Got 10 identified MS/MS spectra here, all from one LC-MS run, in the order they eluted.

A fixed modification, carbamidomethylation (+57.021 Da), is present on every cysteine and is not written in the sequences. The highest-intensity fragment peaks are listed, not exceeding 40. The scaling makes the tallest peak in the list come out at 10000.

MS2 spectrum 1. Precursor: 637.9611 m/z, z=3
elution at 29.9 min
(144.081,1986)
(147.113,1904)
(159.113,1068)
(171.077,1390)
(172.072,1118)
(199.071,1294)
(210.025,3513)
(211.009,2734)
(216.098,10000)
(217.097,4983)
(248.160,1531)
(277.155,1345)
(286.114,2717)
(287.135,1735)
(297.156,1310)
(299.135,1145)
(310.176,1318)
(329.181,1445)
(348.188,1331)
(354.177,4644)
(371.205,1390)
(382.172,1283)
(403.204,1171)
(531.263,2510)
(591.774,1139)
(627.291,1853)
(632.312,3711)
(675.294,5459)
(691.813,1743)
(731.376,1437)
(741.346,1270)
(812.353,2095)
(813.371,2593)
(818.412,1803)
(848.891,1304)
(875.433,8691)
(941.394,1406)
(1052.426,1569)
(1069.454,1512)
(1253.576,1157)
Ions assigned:
y1: 147.11
b2-NH3: 199.07
b2: 216.10
b3: 287.14
y3: 348.19
y10 2+: 591.77
y11 2+: 627.29
y6: 675.29
y12 2+: 691.81
y13 2+: 741.35
y7: 812.35
y15 2+: 813.37
y16 2+: 848.89
y8: 941.39
y9-NH3: 1052.43
y9: 1069.45
y11: 1253.58
Match: TNAGSVEAIQEHPDDSNK
Match confidence: 0.99
Other candidates: none
Precursor error: +0.4 ppm
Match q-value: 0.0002

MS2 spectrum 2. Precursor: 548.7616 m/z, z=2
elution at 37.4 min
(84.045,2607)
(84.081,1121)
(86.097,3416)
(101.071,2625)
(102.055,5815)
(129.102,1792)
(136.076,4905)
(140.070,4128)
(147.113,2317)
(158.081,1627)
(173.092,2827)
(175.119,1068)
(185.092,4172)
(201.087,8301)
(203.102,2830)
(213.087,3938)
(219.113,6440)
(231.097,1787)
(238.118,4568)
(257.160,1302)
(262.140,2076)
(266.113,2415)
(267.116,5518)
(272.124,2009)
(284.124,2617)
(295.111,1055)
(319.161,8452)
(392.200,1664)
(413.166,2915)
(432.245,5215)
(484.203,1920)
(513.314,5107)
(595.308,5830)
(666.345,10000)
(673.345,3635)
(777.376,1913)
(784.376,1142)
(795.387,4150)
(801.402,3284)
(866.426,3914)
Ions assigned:
imm. E-H2O: 84.05
imm. K-NH3: 84.08
imm. L/I: 86.10
a1: 102.06
y1-H2O: 129.10
imm. Y: 136.08
y1: 147.11
TA internal: 173.09
AE internal: 201.09
a2: 203.10
b2-H2O: 213.09
b2: 231.10
y2: 262.14
AEA internal: 272.12
b3-H2O: 284.12
y3: 319.16
b4-H2O: 413.17
y4: 432.25
b5-H2O: 484.20
y5: 595.31
y6: 666.35
y7-H2O: 777.38
y7: 795.39
y8: 866.43
Match: ETAEAYLGDK
Match confidence: 0.99
Other candidates: none
Precursor error: +0.2 ppm
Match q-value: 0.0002

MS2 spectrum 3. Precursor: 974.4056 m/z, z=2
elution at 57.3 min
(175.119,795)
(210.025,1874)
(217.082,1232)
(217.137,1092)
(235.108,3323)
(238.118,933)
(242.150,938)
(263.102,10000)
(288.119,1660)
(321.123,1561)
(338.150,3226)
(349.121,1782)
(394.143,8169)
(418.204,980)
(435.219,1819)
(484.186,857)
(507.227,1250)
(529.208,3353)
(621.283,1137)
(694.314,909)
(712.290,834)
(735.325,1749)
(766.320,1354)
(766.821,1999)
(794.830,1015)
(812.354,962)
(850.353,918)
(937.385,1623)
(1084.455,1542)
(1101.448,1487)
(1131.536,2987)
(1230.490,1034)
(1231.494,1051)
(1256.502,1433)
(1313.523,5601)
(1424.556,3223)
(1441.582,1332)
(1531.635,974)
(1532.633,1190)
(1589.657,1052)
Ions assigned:
a2: 235.11
IQ internal: 242.15
b2: 263.10
b3: 394.14
y5: 435.22
b4: 507.23
y7: 621.28
y15-H2O 2+: 712.29
y8: 735.33
y9: 850.35
y10: 937.39
y11: 1084.46
y13: 1256.50
y14: 1313.52
y15-NH3: 1424.56
y15: 1441.58
Match: DFMIQGGDFSDNGEGSGSK
Match confidence: 0.99
Other candidates: none
Precursor error: +0.7 ppm
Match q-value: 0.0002

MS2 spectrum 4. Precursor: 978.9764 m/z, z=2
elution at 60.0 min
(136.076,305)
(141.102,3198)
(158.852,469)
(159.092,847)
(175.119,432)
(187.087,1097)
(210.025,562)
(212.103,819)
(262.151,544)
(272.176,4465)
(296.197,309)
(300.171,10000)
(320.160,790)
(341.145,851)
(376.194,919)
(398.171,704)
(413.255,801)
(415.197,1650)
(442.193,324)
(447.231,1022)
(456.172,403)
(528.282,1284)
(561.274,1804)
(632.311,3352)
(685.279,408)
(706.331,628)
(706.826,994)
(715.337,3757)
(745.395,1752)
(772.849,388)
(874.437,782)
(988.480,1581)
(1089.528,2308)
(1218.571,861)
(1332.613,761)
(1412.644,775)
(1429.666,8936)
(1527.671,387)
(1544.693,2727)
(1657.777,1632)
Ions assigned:
imm. W: 159.09
y1: 175.12
PN internal: 212.10
y2: 262.15
a2: 272.18
b2: 300.17
PNE internal: 341.15
y3: 376.19
b3: 413.26
WLD internal: 415.20
PNET internal: 442.19
y4: 447.23
DPNE internal: 456.17
b4: 528.28
y5: 561.27
y6: 632.31
PNETNE internal: 685.28
y13-H2O 2+: 706.33
y13-NH3 2+: 706.83
y13 2+: 715.34
y7: 745.40
y14 2+: 772.85
y8: 874.44
y9: 988.48
y10: 1089.53
y11: 1218.57
y12: 1332.61
y13-NH3: 1412.64
y13: 1429.67
y14-NH3: 1527.67
y14: 1544.69
y15: 1657.78
Match: IWLDPNETNEIANANSR
Match confidence: 0.99
Other candidates: none
Precursor error: +2.3 ppm
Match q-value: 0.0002

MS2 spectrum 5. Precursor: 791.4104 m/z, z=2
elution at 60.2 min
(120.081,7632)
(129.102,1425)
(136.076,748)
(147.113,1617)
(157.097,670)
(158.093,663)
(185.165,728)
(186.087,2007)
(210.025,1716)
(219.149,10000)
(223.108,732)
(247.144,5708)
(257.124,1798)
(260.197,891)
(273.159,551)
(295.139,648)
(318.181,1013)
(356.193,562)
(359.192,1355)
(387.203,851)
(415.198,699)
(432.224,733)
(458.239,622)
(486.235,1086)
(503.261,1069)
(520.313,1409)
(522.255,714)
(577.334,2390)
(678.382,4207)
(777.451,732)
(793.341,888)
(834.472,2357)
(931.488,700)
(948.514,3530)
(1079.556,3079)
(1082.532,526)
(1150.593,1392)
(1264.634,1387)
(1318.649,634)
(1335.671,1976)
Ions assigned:
imm. F: 120.08
y1-H2O: 129.10
imm. Y: 136.08
y1: 147.11
GV internal: 157.10
AN-CO internal: 158.09
AN internal: 186.09
a2: 219.15
b2: 247.14
ANA internal: 257.12
y2: 260.20
b3: 318.18
VANA internal: 356.19
b4-NH3: 415.20
b4: 432.22
b5-NH3: 486.24
b5: 503.26
y4: 520.31
y5: 577.33
y6: 678.38
y7: 777.45
y8: 834.47
y9-NH3: 931.49
y9: 948.51
y10: 1079.56
y11: 1150.59
y12: 1264.63
y13-NH3: 1318.65
y13: 1335.67
Match: FVANAMNGVTGPYLK
Match confidence: 0.99
Other candidates: none
Precursor error: +2.6 ppm
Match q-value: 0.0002

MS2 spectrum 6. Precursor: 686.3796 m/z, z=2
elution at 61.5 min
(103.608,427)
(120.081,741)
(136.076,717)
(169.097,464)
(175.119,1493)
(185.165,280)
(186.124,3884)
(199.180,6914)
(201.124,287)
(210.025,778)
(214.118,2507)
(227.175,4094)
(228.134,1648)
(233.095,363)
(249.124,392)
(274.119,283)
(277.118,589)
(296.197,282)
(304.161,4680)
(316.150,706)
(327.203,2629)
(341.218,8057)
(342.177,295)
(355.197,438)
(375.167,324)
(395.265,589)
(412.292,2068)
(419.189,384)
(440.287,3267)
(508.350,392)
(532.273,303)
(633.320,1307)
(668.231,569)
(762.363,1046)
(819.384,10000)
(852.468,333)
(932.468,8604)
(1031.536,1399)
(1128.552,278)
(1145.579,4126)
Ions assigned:
y1: 175.12
NV-CO internal: 186.12
a2: 199.18
NV internal: 214.12
b2: 227.18
IN internal: 228.13
y2: 304.16
INV internal: 327.20
b3: 341.22
a4: 412.29
y3: 419.19
b4: 440.29
y4: 532.27
y5: 633.32
y6: 762.36
y7: 819.38
y8: 932.47
y9: 1031.54
y10-NH3: 1128.55
y10: 1145.58
Match: IINVIGETIDER
Match confidence: 0.99
Other candidates: none
Precursor error: +3.0 ppm
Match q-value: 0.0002

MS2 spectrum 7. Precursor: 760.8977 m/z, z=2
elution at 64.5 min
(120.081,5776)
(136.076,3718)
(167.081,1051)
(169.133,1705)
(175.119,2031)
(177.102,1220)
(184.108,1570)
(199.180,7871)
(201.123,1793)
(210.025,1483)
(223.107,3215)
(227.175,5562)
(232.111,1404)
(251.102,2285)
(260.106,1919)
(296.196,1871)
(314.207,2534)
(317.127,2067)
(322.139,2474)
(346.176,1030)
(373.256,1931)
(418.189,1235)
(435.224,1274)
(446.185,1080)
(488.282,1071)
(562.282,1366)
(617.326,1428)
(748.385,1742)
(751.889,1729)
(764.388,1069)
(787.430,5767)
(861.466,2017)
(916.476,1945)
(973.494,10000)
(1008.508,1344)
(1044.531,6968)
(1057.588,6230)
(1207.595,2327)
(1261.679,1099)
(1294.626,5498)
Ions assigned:
imm. F: 120.08
a2: 232.11
b2: 260.11
b3: 317.13
b4-H2O: 446.19
y5: 562.28
y7: 748.39
prec-H2O 2+: 751.89
y8: 861.47
y10: 1057.59
y12: 1261.68
Match: QMGFPVLSVSAEQK
Match confidence: 0.90
Other candidates: none
Precursor error: +6.8 ppm
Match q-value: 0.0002

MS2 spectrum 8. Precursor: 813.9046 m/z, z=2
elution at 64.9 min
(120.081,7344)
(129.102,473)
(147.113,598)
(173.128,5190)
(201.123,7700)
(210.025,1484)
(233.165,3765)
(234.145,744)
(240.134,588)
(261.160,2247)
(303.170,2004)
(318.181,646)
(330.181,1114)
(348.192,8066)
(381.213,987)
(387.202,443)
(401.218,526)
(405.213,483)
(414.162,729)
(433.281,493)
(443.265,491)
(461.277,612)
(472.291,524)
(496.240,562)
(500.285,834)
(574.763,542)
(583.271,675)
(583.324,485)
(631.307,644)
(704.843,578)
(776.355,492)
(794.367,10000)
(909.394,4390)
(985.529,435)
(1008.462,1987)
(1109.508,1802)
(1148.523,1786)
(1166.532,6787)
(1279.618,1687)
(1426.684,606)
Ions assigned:
imm. F: 120.08
y1-H2O: 129.10
y1: 147.11
a2: 173.13
b2: 201.12
IF-CO internal: 233.17
y2: 234.15
IF internal: 261.16
FLG internal: 318.18
b3-H2O: 330.18
b3: 348.19
y3: 381.21
DPNS internal: 414.16
a4: 433.28
b4-H2O: 443.27
b4: 461.28
y4: 496.24
b5-H2O: 500.29
y11-H2O 2+: 574.76
y5: 583.27
y12-H2O 2+: 631.31
y13-H2O 2+: 704.84
y7-H2O: 776.36
y7: 794.37
y8: 909.39
y9: 1008.46
y10: 1109.51
y11-H2O: 1148.52
y11: 1166.53
y12: 1279.62
y13: 1426.68
Match: SIFLGTVDPNSDFSK
Match confidence: 0.99
Other candidates: none
Precursor error: +0.6 ppm
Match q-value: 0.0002

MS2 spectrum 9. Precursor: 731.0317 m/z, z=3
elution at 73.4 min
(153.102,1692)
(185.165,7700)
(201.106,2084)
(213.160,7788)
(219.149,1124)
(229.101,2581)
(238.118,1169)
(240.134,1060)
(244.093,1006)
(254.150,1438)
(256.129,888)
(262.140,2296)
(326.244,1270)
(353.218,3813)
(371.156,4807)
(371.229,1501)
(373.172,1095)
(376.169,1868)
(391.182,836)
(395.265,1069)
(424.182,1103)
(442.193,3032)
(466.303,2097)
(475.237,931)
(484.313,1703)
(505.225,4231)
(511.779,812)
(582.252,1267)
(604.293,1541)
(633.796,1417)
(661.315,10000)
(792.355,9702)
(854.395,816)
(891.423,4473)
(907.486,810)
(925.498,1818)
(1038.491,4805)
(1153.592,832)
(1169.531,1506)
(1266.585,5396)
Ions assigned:
a2: 185.17
PM-CO internal: 201.11
b2: 213.16
PM internal: 229.10
SAP-H2O internal: 238.12
NE internal: 244.09
SAP internal: 256.13
y2: 262.14
b3: 326.24
PSAD internal: 371.16
y3-H2O: 373.17
PMF internal: 376.17
y3: 391.18
b4-H2O: 395.27
PSADA internal: 442.19
b5-H2O: 466.30
PMFV internal: 475.24
b5: 484.31
y4: 505.23
y5: 604.29
y11 2+: 633.80
y6: 661.32
y7: 792.36
y16 2+: 854.40
y8: 891.42
b10-H2O: 907.49
b10: 925.50
y9: 1038.49
b12: 1153.59
y10: 1169.53
y11: 1266.59
Match: VIISAPSADAPMFVMGVNEDK
Match confidence: 0.99
Other candidates: none
Precursor error: +1.5 ppm
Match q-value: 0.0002

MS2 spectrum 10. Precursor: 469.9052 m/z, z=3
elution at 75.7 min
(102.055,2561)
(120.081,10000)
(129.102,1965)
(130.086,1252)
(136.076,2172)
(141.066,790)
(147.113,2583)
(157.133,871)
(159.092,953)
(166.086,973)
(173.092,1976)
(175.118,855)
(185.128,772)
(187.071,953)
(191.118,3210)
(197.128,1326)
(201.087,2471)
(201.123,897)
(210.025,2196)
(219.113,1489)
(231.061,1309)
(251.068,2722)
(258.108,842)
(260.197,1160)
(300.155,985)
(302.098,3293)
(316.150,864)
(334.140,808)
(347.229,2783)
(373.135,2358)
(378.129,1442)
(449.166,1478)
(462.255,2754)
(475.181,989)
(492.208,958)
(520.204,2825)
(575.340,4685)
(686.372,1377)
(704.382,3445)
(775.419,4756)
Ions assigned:
imm. E: 102.06
imm. F: 120.08
y1-H2O: 129.10
y1-NH3: 130.09
y1: 147.11
AI-CO internal: 157.13
AE-CO internal: 173.09
AI internal: 185.13
DA internal: 187.07
a2: 191.12
AE internal: 201.09
SL internal: 201.12
b2: 219.11
DD internal: 231.06
y2: 260.20
DAI internal: 300.16
DDA internal: 302.10
LDS internal: 316.15
b3: 334.14
y3: 347.23
FDD internal: 378.13
b4: 449.17
y4: 462.26
a5: 492.21
b5: 520.20
y5: 575.34
y6-H2O: 686.37
y6: 704.38
y7: 775.42
Match: AFDDAIAELDSLK
Match confidence: 0.99
Other candidates: none
Precursor error: +0.6 ppm
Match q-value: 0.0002

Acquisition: The sample under study is from Porites lobata. Recorded for this sample: material: coral fragment; extract: host S9 post-mitochondrial protein fraction, tryptic digest. Digested with trypsin. MS instrument: Q Exactive | fragmentation: HCD.